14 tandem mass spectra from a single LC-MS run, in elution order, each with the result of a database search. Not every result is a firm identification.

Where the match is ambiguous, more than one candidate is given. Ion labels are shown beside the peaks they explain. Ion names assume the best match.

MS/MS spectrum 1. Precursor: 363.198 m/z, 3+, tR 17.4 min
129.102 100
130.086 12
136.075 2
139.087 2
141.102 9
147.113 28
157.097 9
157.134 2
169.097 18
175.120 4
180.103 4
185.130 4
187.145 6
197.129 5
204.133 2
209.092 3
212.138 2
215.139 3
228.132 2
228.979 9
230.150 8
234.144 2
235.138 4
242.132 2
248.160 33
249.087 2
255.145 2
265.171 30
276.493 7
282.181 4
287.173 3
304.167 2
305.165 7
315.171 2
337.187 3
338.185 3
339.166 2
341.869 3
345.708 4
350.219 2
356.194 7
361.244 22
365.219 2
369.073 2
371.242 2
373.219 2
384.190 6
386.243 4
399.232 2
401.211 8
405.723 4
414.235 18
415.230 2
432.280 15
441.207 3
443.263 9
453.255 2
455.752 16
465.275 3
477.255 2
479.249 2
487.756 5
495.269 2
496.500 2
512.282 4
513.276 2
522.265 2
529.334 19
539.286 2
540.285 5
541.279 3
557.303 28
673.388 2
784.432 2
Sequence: none found

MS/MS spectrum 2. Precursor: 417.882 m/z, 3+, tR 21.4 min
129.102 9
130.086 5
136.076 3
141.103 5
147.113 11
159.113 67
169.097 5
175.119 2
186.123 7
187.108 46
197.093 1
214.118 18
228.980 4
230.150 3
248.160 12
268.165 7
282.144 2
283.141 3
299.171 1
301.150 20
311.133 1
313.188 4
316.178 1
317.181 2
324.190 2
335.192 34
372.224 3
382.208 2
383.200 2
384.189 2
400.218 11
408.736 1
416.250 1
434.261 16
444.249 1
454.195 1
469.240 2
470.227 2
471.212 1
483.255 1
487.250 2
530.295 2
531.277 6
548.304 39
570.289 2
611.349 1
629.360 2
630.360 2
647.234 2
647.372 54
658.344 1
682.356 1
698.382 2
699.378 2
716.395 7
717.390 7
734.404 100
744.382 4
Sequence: no peptide assigned

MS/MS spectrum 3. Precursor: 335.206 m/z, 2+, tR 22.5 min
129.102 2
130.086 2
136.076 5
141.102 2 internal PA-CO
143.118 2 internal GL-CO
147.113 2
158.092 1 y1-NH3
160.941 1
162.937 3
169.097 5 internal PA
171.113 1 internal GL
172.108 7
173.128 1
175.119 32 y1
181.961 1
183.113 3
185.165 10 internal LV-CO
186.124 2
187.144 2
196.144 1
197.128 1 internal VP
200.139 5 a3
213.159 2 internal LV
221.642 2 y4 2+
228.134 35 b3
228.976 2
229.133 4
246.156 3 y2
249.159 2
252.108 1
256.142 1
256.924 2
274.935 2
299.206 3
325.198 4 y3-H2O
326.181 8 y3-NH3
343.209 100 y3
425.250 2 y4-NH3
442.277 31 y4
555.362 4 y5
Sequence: GGLVPAR (fairly high)

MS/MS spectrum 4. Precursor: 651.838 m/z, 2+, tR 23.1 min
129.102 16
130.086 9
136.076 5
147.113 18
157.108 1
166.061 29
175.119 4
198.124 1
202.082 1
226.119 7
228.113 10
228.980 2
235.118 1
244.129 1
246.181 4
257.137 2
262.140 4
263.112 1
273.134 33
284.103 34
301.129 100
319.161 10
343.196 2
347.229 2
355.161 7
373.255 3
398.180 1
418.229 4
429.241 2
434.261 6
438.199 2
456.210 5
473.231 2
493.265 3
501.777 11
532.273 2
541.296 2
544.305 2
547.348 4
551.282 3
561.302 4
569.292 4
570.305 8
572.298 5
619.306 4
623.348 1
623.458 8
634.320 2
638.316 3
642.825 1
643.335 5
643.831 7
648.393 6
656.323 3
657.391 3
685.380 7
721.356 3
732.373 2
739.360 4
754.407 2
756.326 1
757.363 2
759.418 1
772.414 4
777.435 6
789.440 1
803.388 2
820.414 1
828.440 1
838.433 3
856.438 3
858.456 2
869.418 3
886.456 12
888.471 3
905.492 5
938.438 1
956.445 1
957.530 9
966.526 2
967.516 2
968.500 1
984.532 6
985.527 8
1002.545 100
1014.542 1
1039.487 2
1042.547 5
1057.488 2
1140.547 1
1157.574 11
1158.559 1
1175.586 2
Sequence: no reliable match

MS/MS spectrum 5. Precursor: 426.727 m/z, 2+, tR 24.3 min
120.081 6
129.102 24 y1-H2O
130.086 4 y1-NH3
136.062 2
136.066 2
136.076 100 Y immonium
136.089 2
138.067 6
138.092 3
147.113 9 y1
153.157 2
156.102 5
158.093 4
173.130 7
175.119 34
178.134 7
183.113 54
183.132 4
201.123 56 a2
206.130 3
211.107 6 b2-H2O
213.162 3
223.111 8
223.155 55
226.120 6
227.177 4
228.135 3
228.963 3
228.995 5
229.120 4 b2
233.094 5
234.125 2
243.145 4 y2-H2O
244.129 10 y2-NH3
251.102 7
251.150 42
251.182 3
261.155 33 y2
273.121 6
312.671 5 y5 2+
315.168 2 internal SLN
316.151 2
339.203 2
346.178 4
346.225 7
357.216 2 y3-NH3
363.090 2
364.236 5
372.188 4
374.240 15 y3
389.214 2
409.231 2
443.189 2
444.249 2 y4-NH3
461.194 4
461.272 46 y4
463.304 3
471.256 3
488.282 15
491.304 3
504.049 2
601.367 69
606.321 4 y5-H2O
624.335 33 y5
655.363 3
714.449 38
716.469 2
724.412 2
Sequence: EVYSLNK (fairly high)

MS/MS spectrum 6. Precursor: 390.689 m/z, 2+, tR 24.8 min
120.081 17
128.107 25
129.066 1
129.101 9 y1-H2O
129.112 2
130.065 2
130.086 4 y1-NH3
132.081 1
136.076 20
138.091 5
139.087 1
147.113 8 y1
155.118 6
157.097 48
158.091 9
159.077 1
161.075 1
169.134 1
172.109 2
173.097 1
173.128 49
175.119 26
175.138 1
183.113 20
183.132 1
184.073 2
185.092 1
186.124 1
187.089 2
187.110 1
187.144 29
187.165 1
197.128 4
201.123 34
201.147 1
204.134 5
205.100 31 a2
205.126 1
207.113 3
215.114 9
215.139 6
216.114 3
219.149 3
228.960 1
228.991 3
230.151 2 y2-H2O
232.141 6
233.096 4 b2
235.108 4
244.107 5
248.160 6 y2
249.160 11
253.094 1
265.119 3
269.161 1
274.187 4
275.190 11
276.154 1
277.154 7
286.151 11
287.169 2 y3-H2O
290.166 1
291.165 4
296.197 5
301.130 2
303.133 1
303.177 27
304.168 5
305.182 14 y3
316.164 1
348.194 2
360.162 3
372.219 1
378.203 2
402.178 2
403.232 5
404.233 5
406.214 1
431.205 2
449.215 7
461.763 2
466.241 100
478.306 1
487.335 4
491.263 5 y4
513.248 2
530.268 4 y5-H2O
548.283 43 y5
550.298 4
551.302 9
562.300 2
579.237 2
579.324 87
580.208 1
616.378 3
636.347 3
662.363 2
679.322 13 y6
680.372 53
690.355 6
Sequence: TMGWGTK (fairly high)

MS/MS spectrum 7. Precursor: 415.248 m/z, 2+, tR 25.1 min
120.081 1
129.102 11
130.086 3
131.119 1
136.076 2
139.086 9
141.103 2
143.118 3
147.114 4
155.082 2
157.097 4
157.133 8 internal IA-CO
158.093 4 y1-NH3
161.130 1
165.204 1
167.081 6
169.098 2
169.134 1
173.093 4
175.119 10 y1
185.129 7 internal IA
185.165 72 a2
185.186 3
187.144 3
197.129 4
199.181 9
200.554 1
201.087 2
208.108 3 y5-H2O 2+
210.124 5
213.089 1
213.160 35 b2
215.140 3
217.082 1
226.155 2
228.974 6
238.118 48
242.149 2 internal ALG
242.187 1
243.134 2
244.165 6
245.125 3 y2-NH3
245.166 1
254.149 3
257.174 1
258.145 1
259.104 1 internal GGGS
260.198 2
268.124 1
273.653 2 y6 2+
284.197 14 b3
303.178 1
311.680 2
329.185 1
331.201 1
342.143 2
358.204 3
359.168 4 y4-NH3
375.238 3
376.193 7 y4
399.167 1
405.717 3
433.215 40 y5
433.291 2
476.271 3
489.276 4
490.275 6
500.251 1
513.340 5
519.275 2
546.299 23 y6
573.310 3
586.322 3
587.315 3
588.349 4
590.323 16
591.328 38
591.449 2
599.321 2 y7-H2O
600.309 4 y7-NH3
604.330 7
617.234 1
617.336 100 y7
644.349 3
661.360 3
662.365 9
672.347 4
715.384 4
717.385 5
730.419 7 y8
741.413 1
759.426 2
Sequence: VIALGGGSR (fairly high)

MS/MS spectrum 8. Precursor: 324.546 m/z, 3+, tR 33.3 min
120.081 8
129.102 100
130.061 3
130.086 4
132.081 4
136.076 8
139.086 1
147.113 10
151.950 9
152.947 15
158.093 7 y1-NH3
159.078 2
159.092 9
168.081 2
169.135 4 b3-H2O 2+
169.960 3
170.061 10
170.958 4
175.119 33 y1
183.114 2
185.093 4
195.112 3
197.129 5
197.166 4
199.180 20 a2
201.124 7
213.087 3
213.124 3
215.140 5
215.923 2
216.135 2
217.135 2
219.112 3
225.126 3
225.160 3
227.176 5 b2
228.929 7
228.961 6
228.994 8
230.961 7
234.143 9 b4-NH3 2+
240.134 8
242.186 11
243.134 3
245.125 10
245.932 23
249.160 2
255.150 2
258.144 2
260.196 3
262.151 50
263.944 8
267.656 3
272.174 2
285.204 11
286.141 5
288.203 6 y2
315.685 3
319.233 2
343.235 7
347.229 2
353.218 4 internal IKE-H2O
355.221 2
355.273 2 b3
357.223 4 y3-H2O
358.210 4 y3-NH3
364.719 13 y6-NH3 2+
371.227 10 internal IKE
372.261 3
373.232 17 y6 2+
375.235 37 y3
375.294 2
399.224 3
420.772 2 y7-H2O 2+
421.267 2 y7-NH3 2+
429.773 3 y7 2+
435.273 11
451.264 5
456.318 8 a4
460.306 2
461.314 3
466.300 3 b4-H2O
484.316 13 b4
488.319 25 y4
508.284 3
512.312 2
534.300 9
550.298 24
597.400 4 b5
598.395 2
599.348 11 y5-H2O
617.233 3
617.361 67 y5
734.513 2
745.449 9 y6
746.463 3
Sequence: IIKELSIR (medium); alternatively IIKESLIR (very low)
Two adjacent residues could be the other way round.

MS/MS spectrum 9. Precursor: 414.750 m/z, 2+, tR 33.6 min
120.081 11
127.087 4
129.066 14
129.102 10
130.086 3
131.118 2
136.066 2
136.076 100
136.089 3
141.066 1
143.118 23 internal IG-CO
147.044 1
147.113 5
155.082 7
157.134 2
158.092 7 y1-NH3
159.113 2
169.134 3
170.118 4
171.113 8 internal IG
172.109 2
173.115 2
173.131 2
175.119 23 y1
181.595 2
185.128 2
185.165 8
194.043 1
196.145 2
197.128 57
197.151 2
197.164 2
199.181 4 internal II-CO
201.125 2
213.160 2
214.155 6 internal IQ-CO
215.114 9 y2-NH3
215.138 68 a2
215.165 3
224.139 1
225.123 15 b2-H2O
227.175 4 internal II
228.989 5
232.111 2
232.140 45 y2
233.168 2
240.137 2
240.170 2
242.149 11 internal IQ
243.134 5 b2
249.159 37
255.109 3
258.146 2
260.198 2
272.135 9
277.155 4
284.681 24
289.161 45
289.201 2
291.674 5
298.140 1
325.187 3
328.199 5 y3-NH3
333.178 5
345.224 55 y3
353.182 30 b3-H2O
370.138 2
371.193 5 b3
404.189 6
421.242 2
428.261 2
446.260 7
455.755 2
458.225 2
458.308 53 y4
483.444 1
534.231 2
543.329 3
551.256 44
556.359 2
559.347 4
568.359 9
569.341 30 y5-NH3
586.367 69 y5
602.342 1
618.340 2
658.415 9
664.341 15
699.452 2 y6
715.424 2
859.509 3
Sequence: EIQIIGR (fairly high)

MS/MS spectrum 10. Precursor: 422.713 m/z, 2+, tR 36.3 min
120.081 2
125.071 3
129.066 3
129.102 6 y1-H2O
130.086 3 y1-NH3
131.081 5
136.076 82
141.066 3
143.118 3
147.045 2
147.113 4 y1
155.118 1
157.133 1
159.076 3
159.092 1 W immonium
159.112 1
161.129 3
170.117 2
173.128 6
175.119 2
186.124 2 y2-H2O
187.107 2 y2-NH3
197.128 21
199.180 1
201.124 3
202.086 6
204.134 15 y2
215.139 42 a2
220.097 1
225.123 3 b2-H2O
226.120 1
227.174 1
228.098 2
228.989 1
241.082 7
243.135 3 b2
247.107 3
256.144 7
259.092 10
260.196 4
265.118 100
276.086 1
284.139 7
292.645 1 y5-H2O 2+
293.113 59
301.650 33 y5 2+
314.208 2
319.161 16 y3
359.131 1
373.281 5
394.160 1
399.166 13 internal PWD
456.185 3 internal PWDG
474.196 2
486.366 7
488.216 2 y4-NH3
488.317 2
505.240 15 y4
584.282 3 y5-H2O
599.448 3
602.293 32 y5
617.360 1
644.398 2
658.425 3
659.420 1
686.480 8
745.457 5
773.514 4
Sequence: ELPWDGK (fairly high)

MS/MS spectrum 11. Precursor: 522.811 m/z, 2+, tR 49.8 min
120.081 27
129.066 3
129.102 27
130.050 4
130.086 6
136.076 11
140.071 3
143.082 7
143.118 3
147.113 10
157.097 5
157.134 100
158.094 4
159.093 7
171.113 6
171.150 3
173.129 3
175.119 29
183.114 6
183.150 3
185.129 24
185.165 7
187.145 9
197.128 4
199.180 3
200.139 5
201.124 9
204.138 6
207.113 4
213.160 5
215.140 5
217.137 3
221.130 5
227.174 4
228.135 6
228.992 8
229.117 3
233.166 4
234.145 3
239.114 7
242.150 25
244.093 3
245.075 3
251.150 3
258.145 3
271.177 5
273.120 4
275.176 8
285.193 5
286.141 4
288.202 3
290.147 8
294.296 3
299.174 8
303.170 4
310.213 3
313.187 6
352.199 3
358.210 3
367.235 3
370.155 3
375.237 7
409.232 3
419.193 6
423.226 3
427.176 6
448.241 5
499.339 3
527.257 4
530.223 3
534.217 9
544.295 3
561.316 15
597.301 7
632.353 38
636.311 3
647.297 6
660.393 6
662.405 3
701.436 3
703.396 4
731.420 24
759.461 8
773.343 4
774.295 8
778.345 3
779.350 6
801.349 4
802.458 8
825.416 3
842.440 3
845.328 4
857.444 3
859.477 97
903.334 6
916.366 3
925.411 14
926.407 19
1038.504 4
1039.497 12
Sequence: not identified

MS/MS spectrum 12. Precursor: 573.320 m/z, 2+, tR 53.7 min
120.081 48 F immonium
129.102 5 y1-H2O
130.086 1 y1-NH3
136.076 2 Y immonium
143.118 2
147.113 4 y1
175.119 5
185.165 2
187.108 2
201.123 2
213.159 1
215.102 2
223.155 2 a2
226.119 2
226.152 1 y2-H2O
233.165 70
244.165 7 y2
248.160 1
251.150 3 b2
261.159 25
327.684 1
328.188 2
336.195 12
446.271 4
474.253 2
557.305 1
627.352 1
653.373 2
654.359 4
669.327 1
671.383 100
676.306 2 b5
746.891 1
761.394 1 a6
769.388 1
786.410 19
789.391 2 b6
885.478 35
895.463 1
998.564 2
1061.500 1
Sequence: HLYDFIIPK (medium)

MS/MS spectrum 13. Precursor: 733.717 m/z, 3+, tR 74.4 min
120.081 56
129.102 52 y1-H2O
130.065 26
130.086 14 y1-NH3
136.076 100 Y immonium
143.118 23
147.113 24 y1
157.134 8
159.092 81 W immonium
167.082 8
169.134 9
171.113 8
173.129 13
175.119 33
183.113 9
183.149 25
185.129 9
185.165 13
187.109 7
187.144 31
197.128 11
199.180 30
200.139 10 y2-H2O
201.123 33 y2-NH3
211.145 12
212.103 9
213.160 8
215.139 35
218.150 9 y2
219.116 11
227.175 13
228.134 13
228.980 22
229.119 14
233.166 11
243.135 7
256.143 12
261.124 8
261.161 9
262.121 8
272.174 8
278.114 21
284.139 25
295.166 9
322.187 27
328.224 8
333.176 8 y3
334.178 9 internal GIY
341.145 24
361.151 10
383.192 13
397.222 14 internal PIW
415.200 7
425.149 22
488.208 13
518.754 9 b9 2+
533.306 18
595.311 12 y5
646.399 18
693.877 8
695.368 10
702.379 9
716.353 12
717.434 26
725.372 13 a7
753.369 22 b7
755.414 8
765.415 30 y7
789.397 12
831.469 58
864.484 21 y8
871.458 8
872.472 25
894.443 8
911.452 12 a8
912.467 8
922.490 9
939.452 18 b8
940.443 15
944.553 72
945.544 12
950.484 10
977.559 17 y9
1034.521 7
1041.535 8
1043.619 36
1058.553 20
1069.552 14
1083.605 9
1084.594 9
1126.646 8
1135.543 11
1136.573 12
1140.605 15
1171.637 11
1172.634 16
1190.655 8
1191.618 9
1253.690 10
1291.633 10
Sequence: AYHNGPIWPWLVGIYVDAK (high)

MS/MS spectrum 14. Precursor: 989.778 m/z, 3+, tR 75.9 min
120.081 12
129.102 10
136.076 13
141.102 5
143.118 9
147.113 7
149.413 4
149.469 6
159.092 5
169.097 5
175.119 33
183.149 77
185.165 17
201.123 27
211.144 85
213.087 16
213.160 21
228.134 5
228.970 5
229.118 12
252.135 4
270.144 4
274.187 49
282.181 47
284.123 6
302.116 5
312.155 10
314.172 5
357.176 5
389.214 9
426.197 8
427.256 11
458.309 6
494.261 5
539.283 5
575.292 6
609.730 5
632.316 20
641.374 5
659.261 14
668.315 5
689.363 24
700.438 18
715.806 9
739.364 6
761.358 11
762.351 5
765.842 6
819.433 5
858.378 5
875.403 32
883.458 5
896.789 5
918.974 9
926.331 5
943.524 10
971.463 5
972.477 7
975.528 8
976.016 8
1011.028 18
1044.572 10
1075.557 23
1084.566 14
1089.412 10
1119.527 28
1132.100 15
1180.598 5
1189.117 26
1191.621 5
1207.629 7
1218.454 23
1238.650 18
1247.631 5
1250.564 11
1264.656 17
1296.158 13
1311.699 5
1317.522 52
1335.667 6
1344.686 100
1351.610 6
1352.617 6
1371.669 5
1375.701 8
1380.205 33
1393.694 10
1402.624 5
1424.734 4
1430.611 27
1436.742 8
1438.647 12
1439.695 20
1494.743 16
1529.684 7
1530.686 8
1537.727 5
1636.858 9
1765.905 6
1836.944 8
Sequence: no reliable match

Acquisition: Sample details: organism: Metallosphaera javensis and Candidatus Micrarchaeota ARM-1; material: whole cells; treatment: co-culture with symbiont ARM-1. Proteins were cut into peptides with trypsin. The peptide ions were fragmented by HCD; the mass spectrometer was Orbitrap Exploris 480.